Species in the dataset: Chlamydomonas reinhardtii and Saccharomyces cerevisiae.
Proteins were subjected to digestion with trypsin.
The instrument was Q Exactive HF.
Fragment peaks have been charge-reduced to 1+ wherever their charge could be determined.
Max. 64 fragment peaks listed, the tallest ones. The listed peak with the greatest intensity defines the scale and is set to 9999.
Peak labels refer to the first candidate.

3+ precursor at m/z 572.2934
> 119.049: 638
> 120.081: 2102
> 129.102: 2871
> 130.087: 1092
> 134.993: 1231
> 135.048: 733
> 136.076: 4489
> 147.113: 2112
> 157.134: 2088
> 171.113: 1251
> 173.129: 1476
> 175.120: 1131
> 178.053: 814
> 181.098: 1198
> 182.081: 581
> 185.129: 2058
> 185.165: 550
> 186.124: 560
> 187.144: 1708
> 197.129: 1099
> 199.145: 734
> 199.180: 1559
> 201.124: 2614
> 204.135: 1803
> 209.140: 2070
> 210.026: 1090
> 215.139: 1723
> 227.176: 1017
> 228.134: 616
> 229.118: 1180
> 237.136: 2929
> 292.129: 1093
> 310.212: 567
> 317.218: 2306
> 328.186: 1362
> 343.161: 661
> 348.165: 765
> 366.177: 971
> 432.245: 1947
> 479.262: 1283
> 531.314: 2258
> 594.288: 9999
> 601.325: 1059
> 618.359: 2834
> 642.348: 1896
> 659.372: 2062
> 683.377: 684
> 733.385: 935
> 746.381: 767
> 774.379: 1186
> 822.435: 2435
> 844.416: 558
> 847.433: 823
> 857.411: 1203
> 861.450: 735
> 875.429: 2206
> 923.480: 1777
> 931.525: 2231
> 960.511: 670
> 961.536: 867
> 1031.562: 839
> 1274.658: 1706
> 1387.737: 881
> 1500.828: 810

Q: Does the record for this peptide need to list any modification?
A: No, none to report.

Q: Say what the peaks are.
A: 129.102 y1-18, 130.087 y1-17, 136.076 immonium Y, 147.113 y1, 171.113 int LG, 186.124 y2-18, 201.124 int VE-28, 204.135 y2, 209.140 a2, 228.134 int QV, 229.118 int VE, 237.136 b2, 292.129 int YQ, 317.218 y3, 328.186 int VDL, 343.161 int QVD, 348.165 b3-18, 366.177 b3, 432.245 y4, 479.262 b4, 531.314 y5, 594.288 b5, 642.348 y6-17, 659.372 y6, 774.379 b7-18, 822.435 y7, 875.429 b8-18, 923.480 y8

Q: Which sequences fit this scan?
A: HVELDPTTYQVDLGK (very strong, 99%)

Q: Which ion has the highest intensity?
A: Identity of m/z 594.288: b5 - the first 5 residues (HVELD), charge 1+.

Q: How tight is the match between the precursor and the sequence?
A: That is an error of +0.6 ppm, since the calculated m/z is 572.2931.

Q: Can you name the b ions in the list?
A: b2, b3, b4 and b5.

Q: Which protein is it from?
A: Sphingosine-1-phosphate lyase (DPL1, Q05567, Saccharomyces cerevisiae), residues 284 to 298.